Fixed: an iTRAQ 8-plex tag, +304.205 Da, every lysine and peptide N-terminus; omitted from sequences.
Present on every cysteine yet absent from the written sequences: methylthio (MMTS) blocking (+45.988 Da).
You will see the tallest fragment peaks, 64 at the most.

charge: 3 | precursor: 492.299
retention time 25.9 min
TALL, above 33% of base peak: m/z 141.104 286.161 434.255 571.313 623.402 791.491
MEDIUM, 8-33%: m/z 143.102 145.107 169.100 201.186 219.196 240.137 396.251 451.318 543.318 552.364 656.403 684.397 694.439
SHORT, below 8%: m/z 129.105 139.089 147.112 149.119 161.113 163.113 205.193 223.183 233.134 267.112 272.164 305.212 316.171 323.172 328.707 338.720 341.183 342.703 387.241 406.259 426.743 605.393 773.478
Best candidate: EHIPAATK (0.99)
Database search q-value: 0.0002; Measured neutral mass: 1473.875 Da; Order not fixed by the main ion series: none
Annotated peaks: 451.32 -> y1 | 552.36 -> y2 | 623.40 -> y3 | 694.44 -> y4 | 791.49 -> y5 | 396.25 -> y5++ | 434.26 -> b1 | 571.31 -> b2 | 286.16 -> b2++ | 684.40 -> b3 | 342.70 -> b3++ | 426.74 -> b5++ | 605.39 -> y3-H2O | 338.72 -> y4-H2O++ | 773.48 -> y5-H2O | 387.24 -> y5-H2O++ | 406.26 -> a1 | 543.32 -> a2 | 656.40 -> a3 | 341.18 -> internal PAAT | 305.21 -> tag ion

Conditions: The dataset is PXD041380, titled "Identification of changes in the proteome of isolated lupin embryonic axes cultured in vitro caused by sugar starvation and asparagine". The study's record names Lupinus albus and Lupinus mutabilis. Axes ground in liquid nitrogen, Tris buffer extraction, TCA/acetone precipitation, FASP digestion, iTRAQ 8plex labelling, pooled, high-pH reversed-phase fractionation (25 fractions), LC-MS/MS on Q Exactive. The sample was digested using trypsin. Note that the instrument was Q Exactive.